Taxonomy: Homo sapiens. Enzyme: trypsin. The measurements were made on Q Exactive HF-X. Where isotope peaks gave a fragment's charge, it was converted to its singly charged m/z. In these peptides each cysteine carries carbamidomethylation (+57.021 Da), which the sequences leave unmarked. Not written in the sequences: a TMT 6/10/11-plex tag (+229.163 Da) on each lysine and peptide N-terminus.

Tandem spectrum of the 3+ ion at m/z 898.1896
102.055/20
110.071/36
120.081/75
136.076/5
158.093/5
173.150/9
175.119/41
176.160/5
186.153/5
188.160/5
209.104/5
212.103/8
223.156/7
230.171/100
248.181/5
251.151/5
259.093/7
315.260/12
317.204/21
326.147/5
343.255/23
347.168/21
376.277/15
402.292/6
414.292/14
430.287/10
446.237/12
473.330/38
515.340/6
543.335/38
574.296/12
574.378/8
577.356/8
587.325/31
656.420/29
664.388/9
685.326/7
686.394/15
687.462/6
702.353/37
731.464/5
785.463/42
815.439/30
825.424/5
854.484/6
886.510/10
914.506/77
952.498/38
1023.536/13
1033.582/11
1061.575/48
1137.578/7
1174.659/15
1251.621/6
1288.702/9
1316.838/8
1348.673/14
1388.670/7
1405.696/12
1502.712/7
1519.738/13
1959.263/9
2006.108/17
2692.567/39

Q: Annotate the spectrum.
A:
* 376.28 = y1
* 473.33 = y2
* 574.38 = y3
* 687.46 = y4
* 317.20 = b1
* 430.29 = b2
* 577.36 = b3
* 664.39 = b4
* 1316.84 = b8
* 2006.11 = b14
* 785.46 = y5-NH3
* 402.29 = a2
* 2692.57 = prec
* 102.06 = Imm-E
* 120.08 = Imm-F
* 230.17 = intact tag

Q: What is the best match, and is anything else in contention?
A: SIFSPVVKLNSEMDITPK
Certainty: 99%

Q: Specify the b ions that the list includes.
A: b1, b2, b3, b4, b8 and b14.